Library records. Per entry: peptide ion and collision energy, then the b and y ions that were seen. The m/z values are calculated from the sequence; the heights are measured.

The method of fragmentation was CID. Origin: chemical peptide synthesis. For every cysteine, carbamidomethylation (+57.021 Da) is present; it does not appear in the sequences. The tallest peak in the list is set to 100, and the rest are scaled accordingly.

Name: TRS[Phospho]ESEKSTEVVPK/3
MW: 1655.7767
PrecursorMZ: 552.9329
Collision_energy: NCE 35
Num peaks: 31
213.081 3 b3^2+
221.655 2 y4^2+
244.166 100 y2
258.156 11 b2
286.176 3 y5^2+
336.700 5 y6^2+
343.234 10 y3
380.216 6 y7^2+
385.639 6 b6^2+
425.154 11 b3
442.302 26 y4
444.263 38 y8^2+
449.687 21 b7^2+
493.203 26 b8^2+
508.785 48 y9^2+
543.727 63 b9^2+
571.345 13 y5
608.248 21 b10^2+
616.822 13 y11^2+
641.229 16 b5
657.782 26 b11^2+
672.393 57 y6
700.321 9 y12^2+
707.317 70 b12^2+
755.843 23 b13^2+
759.425 67 y7
770.272 47 b6
778.372 6 y13^2+
887.520 5 y8
898.367 16 b7
1016.562 2 y9

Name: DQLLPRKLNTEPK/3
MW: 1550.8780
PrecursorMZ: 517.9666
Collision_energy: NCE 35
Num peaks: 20
244.093 50 b2
357.177 21 b3
362.211 5 b6^2+
415.243 1 y7^2+
470.261 8 b4
474.256 21 y4
482.801 7 b8^2+
493.293 8 y8^2+
539.822 1 b9^2+
541.819 35 y9^2+
567.314 2 b5
588.299 9 y5
590.346 3 b10^2+
598.362 37 y10^2+
654.904 100 y11^2+
701.383 3 y6
703.394 5 b12^2+
718.933 1 y12^2+
723.415 3 b6
851.510 2 b7

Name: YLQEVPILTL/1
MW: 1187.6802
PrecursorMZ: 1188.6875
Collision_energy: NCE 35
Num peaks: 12
405.213 2 b3
459.318 3 y4
534.256 6 b4
556.370 100 y5
633.324 35 b5
655.439 7 y6
730.377 4 b6
784.482 2 y7
843.461 23 b7
912.540 5 y8
956.545 85 b8
1057.593 68 b9

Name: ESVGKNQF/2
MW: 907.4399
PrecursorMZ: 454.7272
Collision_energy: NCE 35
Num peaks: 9
166.086 50 y1
346.690 42 y6^2+
372.188 8 b7^2+
408.188 17 y3
536.283 8 y4
593.304 58 y5
692.373 17 y6
743.368 17 b7
779.405 100 y7

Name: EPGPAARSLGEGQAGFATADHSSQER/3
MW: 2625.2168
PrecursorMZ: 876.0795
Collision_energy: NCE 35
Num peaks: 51
372.175 8 y6^2+
429.689 2 y7^2+
432.220 2 y3
465.207 3 y8^2+
515.731 6 y9^2+
519.252 6 y4
523.251 2 b6
551.250 10 y10^2+
561.781 3 b12^2+
606.284 16 y5
624.784 5 y11^2+
625.810 8 b13^2+
653.295 16 y12^2+
661.328 6 b14^2+
679.352 3 b7
688.813 10 y13^2+
689.839 8 b15^2+
743.343 27 y6
752.842 6 y14^2+
763.373 5 b16^2+
766.384 19 b8
781.353 11 y15^2+
798.892 10 b17^2+
845.874 6 y16^2+
849.416 41 b18^2+
858.370 100 y7
929.407 14 y8
930.927 11 y18^2+
936.490 5 b10
942.448 5 b20^2+
974.443 10 y19^2+
1010.977 5 b21^2+
1030.455 22 y9
1052.494 3 y20^2+
1054.493 6 b22^2+
1065.532 5 b11
1088.012 3 y21^2+
1098.009 3 b23^2+
1101.492 21 y10
1122.554 3 b12
1123.531 2 y22^2+
1162.039 2 b24^2+
1172.057 5 y23^2+
1200.568 5 y24^2+
1248.560 6 y11
1250.612 5 b13
1305.582 13 y12
1321.650 3 b14
1376.619 3 y13
1378.671 3 b15
1596.776 2 b17

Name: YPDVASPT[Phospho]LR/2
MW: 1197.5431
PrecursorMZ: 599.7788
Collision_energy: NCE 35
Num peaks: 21
175.119 17 y1
261.123 44 b2
288.203 86 y2
327.155 7 y5^2+
376.150 45 b3
412.207 18 y7^2+
469.217 98 y3
469.721 46 y8^2+
475.219 100 b4
518.247 93 y9^2+
546.256 78 b5
566.270 63 y4
633.288 30 b6
653.302 68 y5
724.339 95 y6
730.341 8 b7
823.407 20 y7
911.355 15 b8
938.434 83 y8
1024.439 19 b9
1035.487 2 y9

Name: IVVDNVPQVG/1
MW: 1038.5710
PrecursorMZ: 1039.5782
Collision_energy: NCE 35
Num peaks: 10
400.219 35 y4
499.287 2 y5
541.298 12 b5
613.330 1 y6
640.366 57 b6
728.357 2 y7
737.419 2 b7
827.426 4 y8
865.478 10 b8
964.546 100 b9